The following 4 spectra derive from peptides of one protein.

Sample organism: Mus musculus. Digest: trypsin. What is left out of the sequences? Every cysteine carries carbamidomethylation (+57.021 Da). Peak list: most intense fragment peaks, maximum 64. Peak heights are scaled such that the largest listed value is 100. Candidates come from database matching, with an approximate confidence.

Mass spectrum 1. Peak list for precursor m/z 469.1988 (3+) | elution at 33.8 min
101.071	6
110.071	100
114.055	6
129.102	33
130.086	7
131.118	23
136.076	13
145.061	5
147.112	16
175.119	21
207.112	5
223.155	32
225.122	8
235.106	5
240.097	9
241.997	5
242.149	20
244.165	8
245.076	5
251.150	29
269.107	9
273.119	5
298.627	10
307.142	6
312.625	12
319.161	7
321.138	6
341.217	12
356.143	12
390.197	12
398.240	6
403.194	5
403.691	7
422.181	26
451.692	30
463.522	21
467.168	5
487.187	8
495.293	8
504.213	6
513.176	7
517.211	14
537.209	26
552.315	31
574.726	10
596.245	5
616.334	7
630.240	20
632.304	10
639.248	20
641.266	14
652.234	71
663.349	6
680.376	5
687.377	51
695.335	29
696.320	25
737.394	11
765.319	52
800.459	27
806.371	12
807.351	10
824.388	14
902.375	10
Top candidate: KEDMHLDDCSR (99%)
Identified fragments:
175.119 → y1 +R
422.181 → y3 +CS
537.209 → y4 +D
269.107 → y4(2+)
652.234 → y5 +D
765.319 → y6 +L
902.375 → y7 +H
451.692 → y7(2+)
517.211 → y8(2+) +M
574.726 → y9(2+) +D
639.248 → y10(2+) +E
504.213 → b4
641.266 → b5 +H
321.138 → b5(2+)
630.240 → y10-18(2+)
356.143 → b3-17
487.187 → b4-17
312.625 → b5-17(2+)
463.522 → p-17(3+)
223.155 → int(HL-28)
245.076 → int(ED)
251.150 → int(HL)
513.176 → int(EDMH)
110.071 → H immonium

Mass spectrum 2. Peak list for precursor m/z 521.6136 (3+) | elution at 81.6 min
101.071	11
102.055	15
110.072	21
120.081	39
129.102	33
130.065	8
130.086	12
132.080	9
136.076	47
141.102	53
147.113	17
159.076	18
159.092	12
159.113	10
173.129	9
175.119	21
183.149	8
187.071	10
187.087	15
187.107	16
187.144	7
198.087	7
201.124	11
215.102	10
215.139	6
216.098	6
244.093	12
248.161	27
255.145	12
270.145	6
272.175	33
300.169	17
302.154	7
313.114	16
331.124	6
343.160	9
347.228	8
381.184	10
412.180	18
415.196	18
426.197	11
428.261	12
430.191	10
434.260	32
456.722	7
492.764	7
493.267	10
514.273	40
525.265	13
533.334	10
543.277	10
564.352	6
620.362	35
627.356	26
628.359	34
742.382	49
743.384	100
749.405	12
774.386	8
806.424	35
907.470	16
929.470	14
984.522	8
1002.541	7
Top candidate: VDQSILTGESVSVTK (99%)
Identified fragments:
147.113 → y1 +K
248.161 → y2 +T
347.228 → y3 +V
434.260 → y4 +S
533.334 → y5 +V
620.362 → y6 +S
749.405 → y7 +E
806.424 → y8 +G
907.470 → y9 +T
215.102 → b2 +VD
343.160 → b3 +Q
430.191 → b4 +S
543.277 → b5 +I
129.102 → y1-18
130.086 → y1-17
1002.541 → y10-18
412.180 → b4-18
525.265 → b5-18
187.107 → a2
313.114 → int(DQS-18)
331.124 → int(DQS)
101.071 → Q immonium
102.055 → E immonium
Another precursor seems to contribute: LWDIGGQPR (2+), giving y1 175.119, b2 300.169, b3 415.196, y5 514.273, y6 627.356, y7 742.382

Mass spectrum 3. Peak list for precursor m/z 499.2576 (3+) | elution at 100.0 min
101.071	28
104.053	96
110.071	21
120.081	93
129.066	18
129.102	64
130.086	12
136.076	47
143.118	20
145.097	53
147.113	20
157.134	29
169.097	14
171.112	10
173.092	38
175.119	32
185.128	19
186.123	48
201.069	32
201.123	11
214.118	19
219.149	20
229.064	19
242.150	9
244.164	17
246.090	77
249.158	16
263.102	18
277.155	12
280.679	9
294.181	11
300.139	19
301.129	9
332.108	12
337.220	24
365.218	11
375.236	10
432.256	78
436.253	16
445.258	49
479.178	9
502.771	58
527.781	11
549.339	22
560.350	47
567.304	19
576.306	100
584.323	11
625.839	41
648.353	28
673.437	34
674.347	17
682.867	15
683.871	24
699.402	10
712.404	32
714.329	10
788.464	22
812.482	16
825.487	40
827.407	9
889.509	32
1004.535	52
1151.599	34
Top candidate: MNVFDTDLKGLSR (99%)
Identified fragments:
175.119 → y1 +R
375.236 → y3 +LS
432.256 → y4 +G
560.350 → y5 +K
280.679 → y5(2+)
673.437 → y6 +L
337.220 → y6(2+)
788.464 → y7 +D
889.509 → y8 +T
445.258 → y8(2+)
1004.535 → y9 +D
502.771 → y9(2+)
1151.599 → y10 +F
576.306 → y10(2+)
625.839 → y11(2+) +V
682.867 → y12(2+) +N
246.090 → b2 +MN
436.253 → y8-18(2+)
567.304 → y10-18(2+)
674.347 → y12-17(2+)
229.064 → b2-17
143.118 → int(GL-28)
171.112 → int(GL)
186.123 → int(KG)
201.123 → int(LS)
214.118 → int(NV)
263.102 → int(FD)
332.108 → int(DTD)
479.178 → int(FDTD)
104.053 → M immonium
120.081 → F immonium

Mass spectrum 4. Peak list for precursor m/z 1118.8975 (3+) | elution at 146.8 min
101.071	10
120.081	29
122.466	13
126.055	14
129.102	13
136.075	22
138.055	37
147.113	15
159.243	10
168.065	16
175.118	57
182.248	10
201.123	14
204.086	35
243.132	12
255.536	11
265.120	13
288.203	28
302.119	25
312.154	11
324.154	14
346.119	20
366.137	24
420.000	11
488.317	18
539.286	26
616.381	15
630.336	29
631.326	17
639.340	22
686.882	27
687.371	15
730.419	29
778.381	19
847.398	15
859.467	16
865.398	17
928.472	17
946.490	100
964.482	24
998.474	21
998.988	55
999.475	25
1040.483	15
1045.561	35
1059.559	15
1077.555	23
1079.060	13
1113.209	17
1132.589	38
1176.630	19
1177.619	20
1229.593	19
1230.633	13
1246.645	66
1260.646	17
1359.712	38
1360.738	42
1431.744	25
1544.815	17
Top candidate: FPTTM[+15.9949]ALSVLVTIEMCNALNSVSENQSLLR (99%)
Identified fragments:
175.118 → y1 +R
288.203 → y2 +L
488.317 → y4 +SL
616.381 → y5 +Q
730.419 → y6 +N
859.467 → y7 +E
946.490 → y8 +S
1045.561 → y9 +V
1132.589 → y10 +S
1246.645 → y11 +N
1359.712 → y12 +L
1544.815 → y14 +NA
778.381 → b7
865.398 → b8 +S
964.482 → b9 +V
1077.555 → b10 +L
1176.630 → b11 +V
928.472 → y8-18
1229.593 → y11-17
847.398 → b8-18
1059.559 → b10-18
1113.209 → p-17(3+)
201.123 → int(LS)
243.132 → int(IE)
346.119 → int(CNA)
101.071 → Q immonium
120.081 → F immonium

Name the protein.
Sarcoplasmic/endoplasmic reticulum calcium ATPase 3 (Atp2a3, Q64518).

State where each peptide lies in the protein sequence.
VDQSILTGESVSVTK (175-189), MNVFDTDLKGLSR (452-464), KEDMHLDDCSR (573-583), FPTTMALSVLVTIEMCNALNSVSENQSLLR (895-924).

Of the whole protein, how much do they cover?
The peptides include 69 of the 999 residues of the protein (7%).